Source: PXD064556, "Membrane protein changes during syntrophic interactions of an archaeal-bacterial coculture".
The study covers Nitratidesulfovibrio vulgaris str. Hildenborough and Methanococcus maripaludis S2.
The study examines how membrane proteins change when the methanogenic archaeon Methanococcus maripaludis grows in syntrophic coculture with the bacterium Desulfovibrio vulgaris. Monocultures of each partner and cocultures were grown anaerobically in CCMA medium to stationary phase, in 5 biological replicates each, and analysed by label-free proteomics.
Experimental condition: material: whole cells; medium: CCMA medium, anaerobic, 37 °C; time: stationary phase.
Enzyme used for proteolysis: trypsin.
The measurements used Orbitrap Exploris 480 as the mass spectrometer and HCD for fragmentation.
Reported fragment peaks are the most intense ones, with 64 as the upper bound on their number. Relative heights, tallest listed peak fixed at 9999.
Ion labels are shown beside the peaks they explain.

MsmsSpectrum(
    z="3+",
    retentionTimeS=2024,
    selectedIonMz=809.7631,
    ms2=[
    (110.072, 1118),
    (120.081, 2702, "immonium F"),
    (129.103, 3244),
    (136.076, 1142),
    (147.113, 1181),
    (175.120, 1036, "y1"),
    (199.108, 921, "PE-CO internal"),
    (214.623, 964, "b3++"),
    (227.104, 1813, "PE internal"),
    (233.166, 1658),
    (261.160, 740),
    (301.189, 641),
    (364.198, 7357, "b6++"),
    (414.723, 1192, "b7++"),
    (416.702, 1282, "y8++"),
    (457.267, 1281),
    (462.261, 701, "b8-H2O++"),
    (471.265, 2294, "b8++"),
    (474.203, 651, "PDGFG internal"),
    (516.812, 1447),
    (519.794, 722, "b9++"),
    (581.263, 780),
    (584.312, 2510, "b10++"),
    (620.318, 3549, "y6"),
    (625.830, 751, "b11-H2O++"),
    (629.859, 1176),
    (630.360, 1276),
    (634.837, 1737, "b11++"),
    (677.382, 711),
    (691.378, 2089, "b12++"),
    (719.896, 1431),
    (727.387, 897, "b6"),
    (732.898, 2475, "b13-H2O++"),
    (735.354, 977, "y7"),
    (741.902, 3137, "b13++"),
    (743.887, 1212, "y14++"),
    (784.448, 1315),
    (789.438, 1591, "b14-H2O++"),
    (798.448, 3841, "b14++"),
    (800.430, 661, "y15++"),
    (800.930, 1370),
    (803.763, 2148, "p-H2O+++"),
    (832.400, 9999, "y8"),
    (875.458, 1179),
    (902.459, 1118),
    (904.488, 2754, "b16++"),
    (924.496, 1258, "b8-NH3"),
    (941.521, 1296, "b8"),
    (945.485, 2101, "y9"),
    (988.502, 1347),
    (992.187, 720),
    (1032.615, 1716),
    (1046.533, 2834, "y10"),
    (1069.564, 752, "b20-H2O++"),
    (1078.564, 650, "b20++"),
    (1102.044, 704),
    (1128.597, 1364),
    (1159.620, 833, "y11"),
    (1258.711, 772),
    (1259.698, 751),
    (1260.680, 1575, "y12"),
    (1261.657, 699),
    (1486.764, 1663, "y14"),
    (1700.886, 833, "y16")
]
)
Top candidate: RRDLADTLPETLTLPDGFGSPR (99%)
Modified residues: none
Molecular formula: C105H171N31O35
Monoisotopic mass: 2426.2554 Da
Explained intensity: 71%
Cleavages seen: 14 of 21
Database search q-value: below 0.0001
Neutral mass: 2426.267 Da